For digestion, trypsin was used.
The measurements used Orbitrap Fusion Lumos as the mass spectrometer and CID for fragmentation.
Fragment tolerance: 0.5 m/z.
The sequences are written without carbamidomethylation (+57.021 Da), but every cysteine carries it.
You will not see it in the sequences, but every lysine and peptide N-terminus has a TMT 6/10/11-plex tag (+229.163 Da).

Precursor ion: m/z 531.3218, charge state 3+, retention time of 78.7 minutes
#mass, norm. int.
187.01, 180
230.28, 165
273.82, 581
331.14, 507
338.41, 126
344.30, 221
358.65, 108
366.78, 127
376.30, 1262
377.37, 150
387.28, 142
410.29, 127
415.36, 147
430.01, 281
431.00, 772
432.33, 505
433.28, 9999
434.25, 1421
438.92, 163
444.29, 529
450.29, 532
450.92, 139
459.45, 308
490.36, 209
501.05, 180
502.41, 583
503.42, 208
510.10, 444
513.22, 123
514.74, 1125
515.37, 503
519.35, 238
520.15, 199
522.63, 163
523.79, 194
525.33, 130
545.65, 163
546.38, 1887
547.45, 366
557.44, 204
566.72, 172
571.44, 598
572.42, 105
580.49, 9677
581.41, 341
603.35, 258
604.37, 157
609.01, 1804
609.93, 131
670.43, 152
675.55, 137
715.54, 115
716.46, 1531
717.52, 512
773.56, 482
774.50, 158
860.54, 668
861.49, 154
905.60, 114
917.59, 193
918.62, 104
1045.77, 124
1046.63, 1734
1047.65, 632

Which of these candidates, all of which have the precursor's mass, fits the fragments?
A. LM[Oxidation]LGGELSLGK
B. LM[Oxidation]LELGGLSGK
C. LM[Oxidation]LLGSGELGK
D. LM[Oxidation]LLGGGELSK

Select C (LM[Oxidation]LLGSGELGK). Matches (b and y ions) = 8 for A, 7 for B, 16 for C and 7 for D.

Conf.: 99%
Assignments: 376.30 y1; 433.28 y2; 546.38 y3; 273.82 y3++; 490.36 b2; 603.35 b3; 716.46 b4; 773.56 b5; 860.54 b6; 431.00 b6++; 917.59 b7; 459.45 b7++; 1046.63 b8; 580.49 b9++; 609.01 b10++; 450.29 b7-H2O++; 514.74 b8-H2O++; 571.44 b9-H2O++; 377.37 y1 isotope; 434.25 y2 isotope; 547.45 y3 isotope; 717.52 b4 isotope; 774.50 b5 isotope; 861.49 b6 isotope; 918.62 b7 isotope; 1047.65 b8 isotope